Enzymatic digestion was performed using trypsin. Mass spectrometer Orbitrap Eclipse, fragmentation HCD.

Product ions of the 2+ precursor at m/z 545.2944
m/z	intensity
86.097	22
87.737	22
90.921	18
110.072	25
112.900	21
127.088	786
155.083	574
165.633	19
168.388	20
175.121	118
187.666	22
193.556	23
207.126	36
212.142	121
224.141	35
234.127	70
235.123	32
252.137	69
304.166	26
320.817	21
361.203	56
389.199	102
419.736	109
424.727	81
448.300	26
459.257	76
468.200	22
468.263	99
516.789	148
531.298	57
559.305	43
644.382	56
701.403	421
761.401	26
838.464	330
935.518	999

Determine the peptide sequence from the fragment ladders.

The precursor ion at m/z 545.2944 carries charge 2+, so its neutral mass is 1088.574 Da.

y series read C-terminus first; origin at water plus a proton (19.018):
y1 175.121: +156.103 = R
y2 304.166: +129.045 = E
y4 531.298: +227.132 = a mass that would fit A + R, or L/I + N, or Q + V
y5 644.382: +113.084 = L/I
y6 701.403: +57.021 = G
y7 838.464: +137.061 = H
y8 935.518: +97.054 = P
Last y -> MH+ (whole peptide): 154.06 = a mass that would fit G + P

Stepping through the b ions from the N-terminus, beginning from a proton (1.007):
b2 155.083: +154.076 = a mass that would fit G + P
b3 252.137: +97.054 = P
b4 389.199: +137.062 = H
b6 559.305: +170.106 = a mass that would fit A + V, or G + L/I

The steps fix {154.076}PHGL{227.132}ER, where a mass stands for residues that they leave open. Any L could be I.

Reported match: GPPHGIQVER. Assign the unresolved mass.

GP accounts for the 154.076 gap (calc. 154.074).
QV accounts for the 227.132 gap (calc. 227.127).
Whole peptide: calculated 1088.573 Da, measured 1088.574.

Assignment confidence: 0.99
Peak assignments: 86.097 Imm-L/I, 110.072 Imm-H, 127.088 a2, 155.083 b2, 175.121 y1, 207.126 int PH-CO, 224.141 a3, 234.127 b3-H2O, 235.123 int PH, 252.137 b3, 304.166 y2, 361.203 a4, 389.199 b4, 419.736 y7²⁺, 459.257 y8-H2O²⁺, 468.263 y8²⁺, 516.789 y9²⁺, 531.298 y4, 559.305 b6, 644.382 y5, 701.403 y6, 838.464 y7, 935.518 y8